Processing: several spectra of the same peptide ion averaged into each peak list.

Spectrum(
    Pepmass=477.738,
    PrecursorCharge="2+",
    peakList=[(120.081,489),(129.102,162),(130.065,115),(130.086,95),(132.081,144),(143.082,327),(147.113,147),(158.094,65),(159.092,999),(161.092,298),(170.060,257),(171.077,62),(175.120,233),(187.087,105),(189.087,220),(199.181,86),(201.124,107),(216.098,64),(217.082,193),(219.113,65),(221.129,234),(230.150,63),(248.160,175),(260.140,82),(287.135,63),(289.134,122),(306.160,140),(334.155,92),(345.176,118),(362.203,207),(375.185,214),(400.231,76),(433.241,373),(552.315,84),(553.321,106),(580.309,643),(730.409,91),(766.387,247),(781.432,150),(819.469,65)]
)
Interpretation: STWFANTK
Estimated probability: 0.99
Chemical formula: C44H63N11O13
Share of listed intensity explained: 65%
Species: Escherichia coli
Order not fixed by the main ion series: S1-T2
Assigned peaks: imm(F) 120.081; y(1)-18 129.102; y(1)-17 130.086; y(1) 147.113; imm(W) 159.092; a(2) 161.092; b(2)-18 171.077; b(2) 189.087; int NT 216.098; int FA 219.113; y(2)-18 230.150; y(2) 248.160; int ANT 287.135; int WF-28 306.160; int WF 334.155; y(3)-17 345.176; y(3) 362.203; y(6)-17(2+) 375.185; y(4) 433.241; y(5) 580.309; y(6) 766.387

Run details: Sample species: Escherichia coli. Fragmentation | HCD.